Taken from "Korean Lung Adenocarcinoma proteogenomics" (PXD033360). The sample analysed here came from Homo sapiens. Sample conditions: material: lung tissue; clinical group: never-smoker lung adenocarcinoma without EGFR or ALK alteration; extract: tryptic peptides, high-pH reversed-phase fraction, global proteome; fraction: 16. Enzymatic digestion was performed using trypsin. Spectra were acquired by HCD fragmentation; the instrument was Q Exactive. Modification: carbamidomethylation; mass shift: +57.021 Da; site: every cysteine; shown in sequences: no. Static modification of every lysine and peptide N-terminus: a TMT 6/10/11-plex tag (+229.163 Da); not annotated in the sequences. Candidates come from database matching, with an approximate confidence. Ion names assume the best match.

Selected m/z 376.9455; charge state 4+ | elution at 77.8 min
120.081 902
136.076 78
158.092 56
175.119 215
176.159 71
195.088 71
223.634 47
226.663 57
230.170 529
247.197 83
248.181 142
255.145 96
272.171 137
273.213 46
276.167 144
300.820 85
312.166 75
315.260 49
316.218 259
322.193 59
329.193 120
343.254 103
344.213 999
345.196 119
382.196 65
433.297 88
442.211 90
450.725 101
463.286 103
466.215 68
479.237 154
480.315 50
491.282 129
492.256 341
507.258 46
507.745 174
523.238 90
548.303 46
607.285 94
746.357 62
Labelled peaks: 175.119 [y1 +R], 272.171 [y2 +P], 329.193 [y3 +G], 492.256 [y4 +Y], 607.285 [y5 +D], 382.196 [y6^2+ +R], 450.725 [y7^2+ +H], 300.820 [y7^3+], 479.237 [y8^2+ +G], 507.745 [y9^2+ +G], 344.213 [b1 +N], 491.282 [b2 +F], 548.303 [b3 +G], 507.258 [b7^2+], 158.092 [y1-NH3], 255.145 [y2-NH3], 312.166 [y3-NH3], 746.357 [y6-NH3], 442.211 [y7-NH3^2+], 316.218 [a1], 463.286 [a2], 195.088 [int. GH], 466.215 [int. GHRD], 120.081 [immonium F], 136.076 [immonium Y], 230.170 [cleaved tag]
Matches:
  NFGGHRDYGPR, 99%
Modifications: only the fixed ones
Formula: C63[13C]4H98N21[15N]O18
Calculated mass: 1503.7534 Da
Error: -0.3 ppm
Intensity explained: 82%
Protein match: TATA-binding protein-associated factor 2N (TAF15, Q92804)
Species: Homo sapiens
Precursor neutral mass: 1503.753 Da
Stretches of unproven order: none